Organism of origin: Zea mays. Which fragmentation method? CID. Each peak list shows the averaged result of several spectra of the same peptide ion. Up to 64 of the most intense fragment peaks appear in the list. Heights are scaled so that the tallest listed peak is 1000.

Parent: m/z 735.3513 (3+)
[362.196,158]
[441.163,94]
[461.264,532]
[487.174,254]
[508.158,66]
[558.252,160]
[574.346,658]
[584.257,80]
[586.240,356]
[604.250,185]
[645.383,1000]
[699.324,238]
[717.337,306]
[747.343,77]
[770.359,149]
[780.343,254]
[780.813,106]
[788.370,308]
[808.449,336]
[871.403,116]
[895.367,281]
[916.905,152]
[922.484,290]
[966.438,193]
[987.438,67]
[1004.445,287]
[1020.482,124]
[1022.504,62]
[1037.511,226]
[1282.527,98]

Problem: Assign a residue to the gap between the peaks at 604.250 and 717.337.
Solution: With a residue mass of 113.084, leucine or isoleucine (L/I) matches the gap of 113.087.

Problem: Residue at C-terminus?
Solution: Lysine [K].

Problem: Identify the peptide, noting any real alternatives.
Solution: EPYDVLATDYDNYAIVSGAK (0.99)

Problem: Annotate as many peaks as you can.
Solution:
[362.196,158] y4
[441.163,94] unknown
[461.264,532] y5
[487.174,254] b4-H2O
[508.158,66] internal DYDN
[558.252,160] unknown
[574.346,658] y6
[584.257,80] unknown
[586.240,356] b5-H2O
[604.250,185] b5
[645.383,1000] y7
[699.324,238] b6-H2O
[717.337,306] b6
[747.343,77] unknown
[770.359,149] b7-H2O
[780.343,254] unknown
[780.813,106] unknown
[788.370,308] b7
[808.449,336] y8
[871.403,116] b8-H2O
[895.367,281] unknown
[916.905,152] unknown
[922.484,290] y9
[966.438,193] unknown
[987.438,67] unknown
[1004.445,287] b9
[1020.482,124] y10-NH3
[1022.504,62] unknown
[1037.511,226] y10
[1282.527,98] b11

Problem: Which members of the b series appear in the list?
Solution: b5, b6, b7, b9 and b11.

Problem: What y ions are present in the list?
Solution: y4, y5, y6, y7, y8, y9 and y10.

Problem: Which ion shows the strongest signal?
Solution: m/z 645.383 is assigned as y7, that is, the last 7 residues (AIVSGAK), charge 1+.